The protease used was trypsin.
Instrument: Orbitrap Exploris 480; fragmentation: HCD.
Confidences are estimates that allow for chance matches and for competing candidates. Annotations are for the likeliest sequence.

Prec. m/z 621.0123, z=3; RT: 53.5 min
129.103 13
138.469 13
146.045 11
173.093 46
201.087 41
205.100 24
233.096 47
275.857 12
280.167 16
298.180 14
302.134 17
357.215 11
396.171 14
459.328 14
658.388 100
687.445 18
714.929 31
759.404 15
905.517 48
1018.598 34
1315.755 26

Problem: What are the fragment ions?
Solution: y4 = 459.328; y6 +LD = 687.445; y8 +SM = 905.517; y9 +I = 1018.598; y12 +PTV = 1315.755; y12 2+ = 658.388; y13 2+ +L = 714.929; b2 +AE = 201.087; b3 +T = 302.134; y1-H2O = 129.103; a2 = 173.093; internal TM-CO = 205.100; internal TM = 233.096; internal LDK = 357.215

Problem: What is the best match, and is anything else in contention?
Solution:
  AETMLPTVISMLDKLAK (0.99)

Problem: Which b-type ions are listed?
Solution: b2 and b3.

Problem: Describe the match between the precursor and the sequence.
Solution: The calculated value is m/z 621.0106, and the resulting error is +2.7 ppm.

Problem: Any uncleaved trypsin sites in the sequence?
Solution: The enzyme failed to cut after K14, giving a count of 1.

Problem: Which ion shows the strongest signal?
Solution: The ion at m/z 658.388 is y12 2+, corresponding to the last 12 residues (PTVISMLDKLAK), charge 2+.